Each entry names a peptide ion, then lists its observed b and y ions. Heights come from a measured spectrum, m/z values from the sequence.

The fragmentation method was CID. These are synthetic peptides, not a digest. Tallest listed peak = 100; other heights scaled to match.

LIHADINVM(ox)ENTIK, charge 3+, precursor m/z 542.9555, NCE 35
181.126	1	y3++
218.139	1	b4++
227.175	2	b2
238.147	1	y4++
260.197	5	y2
275.653	1	b5++
302.669	1	y5++
332.195	1	b6++
361.245	6	y3
364.234	3	b3
376.186	21	y6++
389.216	15	b7++
425.721	78	y7++
435.271	1	b4
438.751	38	b8++
475.287	16	y4
482.742	13	y8++
512.268	32	b9++
539.284	1	y9++
550.298	6	b5
576.790	8	b10++
596.798	1	y10++
604.330	56	y5
632.316	1	y11++
633.811	3	b11++
663.382	13	b6
684.335	14	b12++
700.846	8	y12++
740.877	18	b13++
751.365	100	y6
777.425	66	b7
850.434	18	y7
876.494	15	b8
964.477	1	y8
1023.529	1	b9
1077.561	1	y9
1367.662	1	b12

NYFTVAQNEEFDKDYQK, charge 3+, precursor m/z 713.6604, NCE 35
275.171	1	y2
277.134	1	y4++
278.114	6	b2
341.182	1	y5++
398.695	1	y6++
425.182	6	b3
438.235	1	y3
472.230	1	y7++
526.230	2	b4
536.751	1	y8++
553.262	1	y4
601.272	1	y9++
625.298	1	b5
658.294	2	y10++
681.357	1	y5
696.335	4	b6
722.323	1	y11++
757.842	24	y12++
796.384	1	y6
807.376	12	y13++
824.394	1	b7
851.373	1	b14++
857.900	36	y14++
931.434	100	y15++
938.437	1	b8
943.452	1	y7
996.934	1	b16++
1012.965	1	y16++
1067.479	1	b9
1072.495	1	y8
1196.522	1	b10
1201.537	1	y9
1315.580	1	y10
1458.617	1	b12
1613.744	1	y13

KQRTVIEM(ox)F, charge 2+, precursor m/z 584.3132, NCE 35
166.086	3	y1
257.161	2	b2
313.122	39	y2
363.735	8	b6++
413.262	8	b3
428.256	27	b7++
442.164	21	y3
456.236	6	y7++
501.774	100	b8++
514.310	6	b4
520.266	12	y8++
555.248	16	y4
613.378	25	b5
654.317	1	y5
726.462	80	b6
755.364	8	y6
855.505	67	b7
911.466	12	y7
1002.540	6	b8
1039.524	28	y8

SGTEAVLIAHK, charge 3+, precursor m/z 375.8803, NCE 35
142.589	1	y2++
145.061	16	b2
147.113	11	y1
178.108	1	y3++
234.650	18	y4++
246.108	7	b3
284.172	6	y2
291.192	24	y5++
355.209	38	y3
376.245	3	y7++
440.766	42	y8++
446.188	7	b5
468.293	43	y4
490.264	8	b10++
491.290	100	y9++
519.801	66	y10++
545.257	11	b6
581.377	18	y5
658.341	5	b7
680.445	1	y6
751.482	2	y7
771.425	1	b8
880.525	1	y8

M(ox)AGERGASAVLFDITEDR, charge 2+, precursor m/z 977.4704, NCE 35
290.146	5	y2
405.144	1	b4
419.188	1	y3
424.190	1	b9++
473.724	1	b10++
520.236	5	y4
530.266	1	b11++
554.288	2	y9++
561.245	5	b5
618.266	2	b6
633.320	100	y5
633.322	100	y11++
661.314	3	b13++
689.304	2	b7
697.352	1	y13++
748.347	9	y6
768.380	3	b15++
775.402	26	y14++
776.336	7	b8
839.923	3	y15++
847.373	5	b9
868.434	11	y16++
890.415	6	b17++
895.416	12	y7
903.953	10	y17++
1008.500	9	y8
1059.525	7	b11
1107.568	7	y9
1178.605	6	y10
1206.594	9	b12
1265.637	7	y11
1321.620	76	b13
1336.674	4	y12
1393.696	23	y13
1434.705	6	b14
1535.752	2	b15
1549.797	1	y14
1664.795	12	b16
1678.839	1	y15
1735.861	1	y16
1779.822	33	b17
1806.898	2	y17

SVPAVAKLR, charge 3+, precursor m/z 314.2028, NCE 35
175.119	1	y1
187.108	12	b2
208.653	1	y3++
244.171	1	y4++
284.160	1	b3
288.203	1	y2
293.705	1	y5++
327.203	1	b7++
329.224	1	y6++
377.750	100	y7++
383.745	1	b8++
416.298	1	y3
427.285	1	y8++
454.266	1	b5
487.335	1	y4
525.303	1	b6
586.404	1	y5
657.441	1	y6